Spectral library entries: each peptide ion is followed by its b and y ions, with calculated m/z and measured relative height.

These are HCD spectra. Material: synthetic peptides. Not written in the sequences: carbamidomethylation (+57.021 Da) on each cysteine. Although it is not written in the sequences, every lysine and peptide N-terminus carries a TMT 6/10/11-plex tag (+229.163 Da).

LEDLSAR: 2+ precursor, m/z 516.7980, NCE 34
mass=175.119 | intensity=0.53 | ion=y1
mass=343.254 | intensity=0.11 | ion=b1
mass=446.272 | intensity=1.00 | ion=y4
mass=472.297 | intensity=0.11 | ion=b2
mass=561.299 | intensity=0.11 | ion=y5
mass=587.324 | intensity=0.95 | ion=b3
mass=690.342 | intensity=0.11 | ion=y6
mass=700.408 | intensity=0.16 | ion=b4
mass=787.440 | intensity=0.21 | ion=b5
mass=858.477 | intensity=0.11 | ion=b6

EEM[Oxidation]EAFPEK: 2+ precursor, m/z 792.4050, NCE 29
mass=359.213 | intensity=0.22 | ion=b1
mass=376.276 | intensity=0.38 | ion=y1
mass=488.255 | intensity=0.26 | ion=b2
mass=505.318 | intensity=0.02 | ion=y2
mass=602.371 | intensity=1.00 | ion=y3
mass=635.291 | intensity=0.05 | ion=b3
mass=749.440 | intensity=0.38 | ion=y4
mass=764.333 | intensity=0.24 | ion=b4
mass=820.477 | intensity=0.33 | ion=y5
mass=835.370 | intensity=0.29 | ion=b5
mass=949.519 | intensity=0.11 | ion=y6
mass=982.439 | intensity=0.52 | ion=b6
mass=1079.492 | intensity=0.02 | ion=b7
mass=1096.555 | intensity=0.10 | ion=y7
mass=1208.534 | intensity=0.16 | ion=b8
mass=1225.597 | intensity=0.09 | ion=y8

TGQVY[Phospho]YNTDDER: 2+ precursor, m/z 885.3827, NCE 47
mass=175.119 | intensity=0.70 | ion=y1
mass=304.162 | intensity=1.00 | ion=y2
mass=331.218 | intensity=0.18 | ion=b1
mass=388.239 | intensity=0.19 | ion=b2
mass=419.188 | intensity=0.25 | ion=y3
mass=516.298 | intensity=0.58 | ion=b3
mass=534.215 | intensity=0.04 | ion=y4
mass=615.366 | intensity=0.28 | ion=b4
mass=635.263 | intensity=0.04 | ion=y5
mass=749.306 | intensity=0.03 | ion=y6
mass=858.396 | intensity=0.07 | ion=b5
mass=912.369 | intensity=0.02 | ion=y7

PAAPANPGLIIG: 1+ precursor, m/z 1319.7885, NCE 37
mass=327.223 | intensity=0.02 | ion=b1
mass=398.260 | intensity=0.76 | ion=b2
mass=469.297 | intensity=1.00 | ion=b3
mass=566.350 | intensity=0.10 | ion=b4
mass=569.366 | intensity=0.03 | ion=y6
mass=637.387 | intensity=0.22 | ion=b5
mass=751.430 | intensity=0.45 | ion=b6
mass=848.483 | intensity=0.03 | ion=b7
mass=905.504 | intensity=0.14 | ion=b8
mass=1018.588 | intensity=0.12 | ion=b9
mass=1131.672 | intensity=0.04 | ion=b10

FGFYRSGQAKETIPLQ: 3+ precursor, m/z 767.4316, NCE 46
mass=147.076 | intensity=1.00 | ion=y1
mass=260.160 | intensity=0.49 | ion=y2
mass=357.213 | intensity=0.15 | ion=y3
mass=377.239 | intensity=0.27 | ion=b1
mass=434.260 | intensity=0.28 | ion=b2
mass=450.750 | intensity=0.05 | ion=b5^2
mass=522.777 | intensity=0.03 | ion=b7^2
mass=581.328 | intensity=0.57 | ion=b3
mass=586.806 | intensity=0.04 | ion=b8^2
mass=622.325 | intensity=0.03 | ion=b9^2
mass=744.392 | intensity=0.18 | ion=b4
mass=800.954 | intensity=0.08 | ion=b10^2
mass=865.475 | intensity=0.15 | ion=b11^2
mass=900.493 | intensity=0.05 | ion=b5
mass=915.999 | intensity=0.04 | ion=b12^2
mass=1044.546 | intensity=0.04 | ion=b7
mass=1243.642 | intensity=0.11 | ion=b9

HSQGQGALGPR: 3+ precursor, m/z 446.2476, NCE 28
mass=175.119 | intensity=0.07 | ion=y1
mass=184.118 | intensity=0.04 | ion=b1^2
mass=221.642 | intensity=0.05 | ion=y4^2
mass=227.634 | intensity=0.03 | ion=b2^2
mass=272.172 | intensity=0.06 | ion=y2
mass=291.664 | intensity=0.36 | ion=b3^2
mass=320.174 | intensity=0.37 | ion=b4^2
mass=329.193 | intensity=0.59 | ion=y3
mass=349.701 | intensity=0.02 | ion=y7^2
mass=367.229 | intensity=0.31 | ion=b1
mass=384.204 | intensity=0.48 | ion=b5^2
mass=412.714 | intensity=0.57 | ion=b6^2
mass=442.277 | intensity=0.46 | ion=y4
mass=448.233 | intensity=0.31 | ion=b7^2
mass=454.261 | intensity=0.19 | ion=b2
mass=485.757 | intensity=0.02 | ion=y10^2
mass=504.775 | intensity=0.05 | ion=b8^2
mass=513.314 | intensity=0.20 | ion=y5
mass=533.286 | intensity=0.02 | ion=b9^2
mass=570.336 | intensity=1.00 | ion=y6
mass=582.320 | intensity=0.14 | ion=b3
mass=639.341 | intensity=0.21 | ion=b4
mass=698.394 | intensity=0.15 | ion=y7
mass=755.416 | intensity=0.39 | ion=y8
mass=767.400 | intensity=0.04 | ion=b5
mass=895.458 | intensity=0.03 | ion=b7